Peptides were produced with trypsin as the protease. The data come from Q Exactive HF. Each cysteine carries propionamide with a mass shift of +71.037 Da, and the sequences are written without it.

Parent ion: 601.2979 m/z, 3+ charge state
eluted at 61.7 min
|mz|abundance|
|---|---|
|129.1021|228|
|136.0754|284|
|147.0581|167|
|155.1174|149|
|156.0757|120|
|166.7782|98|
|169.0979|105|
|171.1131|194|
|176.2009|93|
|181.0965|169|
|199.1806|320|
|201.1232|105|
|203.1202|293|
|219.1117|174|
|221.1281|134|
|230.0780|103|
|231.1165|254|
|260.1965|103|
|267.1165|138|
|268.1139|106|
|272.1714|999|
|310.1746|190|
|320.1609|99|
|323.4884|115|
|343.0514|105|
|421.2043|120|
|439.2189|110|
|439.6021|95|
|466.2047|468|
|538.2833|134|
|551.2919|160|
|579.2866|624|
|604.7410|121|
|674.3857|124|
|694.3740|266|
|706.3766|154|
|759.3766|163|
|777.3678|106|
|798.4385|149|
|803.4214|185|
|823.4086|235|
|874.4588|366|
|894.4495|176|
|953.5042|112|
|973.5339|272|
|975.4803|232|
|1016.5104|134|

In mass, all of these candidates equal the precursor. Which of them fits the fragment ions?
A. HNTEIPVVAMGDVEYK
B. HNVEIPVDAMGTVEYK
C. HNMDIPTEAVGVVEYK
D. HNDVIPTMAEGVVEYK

Answer: D
b and y ions matched to peaks: 3 for A, 4 for B, 4 for C and 8 for D.

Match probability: 99%
Marked peaks:
129.1021 y1-H2O
136.0754 immonium Y
310.1746 y2
421.2043 y3-H2O
439.2189 y3
466.2047 b4
538.2833 y4
551.2919 a5
579.2866 b5
694.3740 y6
759.3766 b7-H2O
823.4086 y7
894.4495 y8